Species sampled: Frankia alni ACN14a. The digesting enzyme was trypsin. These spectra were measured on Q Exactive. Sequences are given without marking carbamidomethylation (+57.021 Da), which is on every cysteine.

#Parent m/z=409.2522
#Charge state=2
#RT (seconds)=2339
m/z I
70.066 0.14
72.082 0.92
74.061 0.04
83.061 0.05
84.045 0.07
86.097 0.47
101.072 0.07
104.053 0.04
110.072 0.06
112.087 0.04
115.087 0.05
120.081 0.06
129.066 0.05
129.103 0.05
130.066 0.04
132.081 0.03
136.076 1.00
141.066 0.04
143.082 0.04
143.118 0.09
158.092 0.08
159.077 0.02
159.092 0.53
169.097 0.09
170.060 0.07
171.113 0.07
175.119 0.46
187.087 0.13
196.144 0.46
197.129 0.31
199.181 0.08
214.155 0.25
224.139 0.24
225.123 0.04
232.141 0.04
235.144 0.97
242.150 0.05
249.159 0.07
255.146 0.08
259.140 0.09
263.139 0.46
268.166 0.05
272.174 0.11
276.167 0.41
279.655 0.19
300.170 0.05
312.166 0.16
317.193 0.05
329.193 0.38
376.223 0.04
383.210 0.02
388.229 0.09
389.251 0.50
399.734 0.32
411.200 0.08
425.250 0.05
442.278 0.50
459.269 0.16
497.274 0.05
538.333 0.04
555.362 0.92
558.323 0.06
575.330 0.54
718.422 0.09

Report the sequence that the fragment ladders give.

The precursor at m/z 409.2522, charge 2+, has a neutral mass of 816.490 Da.

In the y series, reading runs from the C-terminus and begins at water plus a proton (19.018):
y1 175.119: +156.101 = R
y2 272.174: +97.055 = P
y3 329.193: +57.019 = G
y4 442.278: +113.085 = L/I
y5 555.362: +113.084 = L/I
y6 718.422: +163.060 = Y
Taking the last y ion from MH+ leaves 99.08 = V

Reading the b ions from the N-terminus, with a proton (1.007) as the start:
b2 263.139: +262.132 = a gap, perhaps V + Y
b3 376.223: +113.084 = L/I

Record: peptide VYLLGPR, matched; mass 816.486 Da, calculated. These steps cannot tell L from I.

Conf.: 99%
Assignments:
mz,ion
136.076,immonium Y
235.144,a2
72.082,immonium V
555.362,y5
442.278,y4
86.097,immonium L/I
263.139,b2
175.119,y1
329.193,y3
312.166,y3-NH3
70.066,immonium P
272.174,y2
143.118,internal LG-CO
718.422,y6
255.146,y2-NH3
158.092,y1-NH3
171.113,internal LG
425.250,y4-NH3
268.166,internal LGP
376.223,b3
112.087,immonium R-NH3
538.333,y5-NH3